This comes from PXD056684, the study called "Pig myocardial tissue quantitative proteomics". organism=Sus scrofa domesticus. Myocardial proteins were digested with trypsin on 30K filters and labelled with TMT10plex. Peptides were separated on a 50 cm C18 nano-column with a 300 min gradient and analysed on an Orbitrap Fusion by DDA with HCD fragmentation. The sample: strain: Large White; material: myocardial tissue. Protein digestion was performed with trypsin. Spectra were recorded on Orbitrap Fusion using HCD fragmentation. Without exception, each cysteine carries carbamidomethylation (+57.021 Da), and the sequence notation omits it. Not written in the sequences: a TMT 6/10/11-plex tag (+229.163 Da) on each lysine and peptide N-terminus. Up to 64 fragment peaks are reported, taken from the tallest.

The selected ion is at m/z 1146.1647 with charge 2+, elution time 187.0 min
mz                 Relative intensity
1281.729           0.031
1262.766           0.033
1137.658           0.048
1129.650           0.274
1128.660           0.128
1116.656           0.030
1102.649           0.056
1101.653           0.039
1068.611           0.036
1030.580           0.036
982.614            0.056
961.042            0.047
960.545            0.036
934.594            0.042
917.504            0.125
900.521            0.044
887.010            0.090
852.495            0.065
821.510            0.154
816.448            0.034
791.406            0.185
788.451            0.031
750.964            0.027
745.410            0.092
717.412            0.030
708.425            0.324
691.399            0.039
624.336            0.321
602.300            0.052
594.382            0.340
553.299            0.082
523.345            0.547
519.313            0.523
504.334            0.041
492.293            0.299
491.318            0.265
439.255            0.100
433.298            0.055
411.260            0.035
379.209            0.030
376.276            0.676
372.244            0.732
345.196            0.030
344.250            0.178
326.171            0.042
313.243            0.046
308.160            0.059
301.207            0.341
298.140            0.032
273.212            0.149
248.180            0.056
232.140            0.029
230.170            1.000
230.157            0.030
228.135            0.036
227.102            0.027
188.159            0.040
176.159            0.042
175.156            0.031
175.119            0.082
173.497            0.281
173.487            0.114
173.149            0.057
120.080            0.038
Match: AAFPEATIIKPSDIFGR (99%)
Backbone bonds with an ion: 11 of 16 | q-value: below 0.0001
Marked peaks: y(1) (175.119) | y(2) (232.140) | y(3) (379.209) | y(4) (492.293) | y(7) (791.406) | y(14)++ (887.010) | y(15)++ (960.545) | b(1) (301.207) | b(2) (372.244) | b(3) (519.313) | b(5) (745.410) | b(6) (816.448) | b(8) (1030.580) | b(10)++ (750.964) | b(13)++ (900.521) | a(1) (273.212) | a(2) (344.250) | a(3) (491.318) | a(5) (717.412) | a(6) (788.451) | parent-NH3++ (1137.658) | internal PEA (298.140) | Imm-F (120.080) | whole tag (230.170) | y(15)++ 13C (961.042)